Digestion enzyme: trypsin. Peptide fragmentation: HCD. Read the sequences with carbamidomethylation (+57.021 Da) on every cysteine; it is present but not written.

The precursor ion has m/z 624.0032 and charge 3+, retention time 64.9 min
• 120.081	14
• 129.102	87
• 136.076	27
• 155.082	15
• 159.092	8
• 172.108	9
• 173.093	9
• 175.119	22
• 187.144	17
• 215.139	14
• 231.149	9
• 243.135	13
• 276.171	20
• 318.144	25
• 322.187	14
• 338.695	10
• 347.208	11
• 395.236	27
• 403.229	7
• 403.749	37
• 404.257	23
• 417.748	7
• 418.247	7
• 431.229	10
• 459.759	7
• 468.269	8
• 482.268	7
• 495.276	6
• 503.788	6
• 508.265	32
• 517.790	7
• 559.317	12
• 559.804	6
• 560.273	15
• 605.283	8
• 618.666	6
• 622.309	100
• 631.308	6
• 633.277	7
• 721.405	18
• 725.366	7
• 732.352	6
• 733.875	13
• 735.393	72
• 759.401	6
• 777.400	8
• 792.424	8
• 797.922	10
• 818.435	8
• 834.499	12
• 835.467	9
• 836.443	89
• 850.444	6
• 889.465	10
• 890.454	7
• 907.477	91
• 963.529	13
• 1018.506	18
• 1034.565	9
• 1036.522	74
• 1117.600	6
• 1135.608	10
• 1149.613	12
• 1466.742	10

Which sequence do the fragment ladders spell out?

The 3+ precursor ion, m/z 624.0032, has neutral mass 1868.988 Da.

y ladder (C-terminus first), start = water + proton (19.018):
y1 175.119: +156.101 = R
y2 322.187: +147.068 = F
y3 508.265: +186.078 = W
y4 622.309: +114.044 = N
y5 735.393: +113.084 = L/I
y6 836.443: +101.050 = T
y7 907.477: +71.034 = A
y8 1036.522: +129.045 = E
y9 1149.613: +113.091 = L/I
y? 1466.742: +317.129 = a gap that fits M + W (order open)
Mass difference, last y ion to MH+: 403.25 = an unassigned stretch

b-ion series, N-terminus onward, starting at 1.007 (a proton):
b2 276.171: +275.164 = a gap that fits F + K (order open)
b? 721.405: +445.234 = an unassigned stretch
b? 963.529: +242.124 = a gap that fits E + L/I, or K + N (order open)
b? 1034.565: +71.036 = A
b? 1135.608: +101.043 = T

b 276.171 plus y 1466.742 differs from the neutral mass plus two protons by 128.09 = K

These singly charged ions give only part of the sequence: [275.164]K[317.129]LEATLNWFR. Leu and Ile weigh the same, so both are written L.

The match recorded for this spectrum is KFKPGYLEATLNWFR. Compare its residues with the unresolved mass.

Gap 275.164 -> KF (275.163)
Gap 317.129 -> PGY (317.138)
Total: 1868.994 Da calculated, 1868.988 Da from the precursor.

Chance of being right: 99%
Peak identities: 175.119 (y1); 322.187 (y2); 508.265 (y3); 622.309 (y4); 735.393 (y5); 836.443 (y6); 907.477 (y7); 1036.522 (y8); 1149.613 (y9); 1466.742 (y12); 733.875 (y12²⁺); 797.922 (y13²⁺); 276.171 (b2); 721.405 (b6); 417.748 (b7²⁺); 963.529 (b8); 482.268 (b8²⁺); 1034.565 (b9); 517.790 (b9²⁺); 1135.608 (b10); 605.283 (y4-NH3); 818.435 (y6-H2O); 889.465 (y7-H2O); 890.454 (y7-NH3); 1018.506 (y8-H2O); 725.366 (y12-NH3²⁺); 1117.600 (b10-H2O); 155.082 (internal PG); 173.093 (internal AT); 187.144 (internal TL-CO); 215.139 (internal TL); 243.135 (internal LE); 318.144 (internal PGY); 431.229 (internal PGYL); 560.273 (internal PGYLE); 631.308 (internal PGYLEA); 120.081 (immonium F); 136.076 (immonium Y); 159.092 (immonium W); 418.247 (b7²⁺ isotope)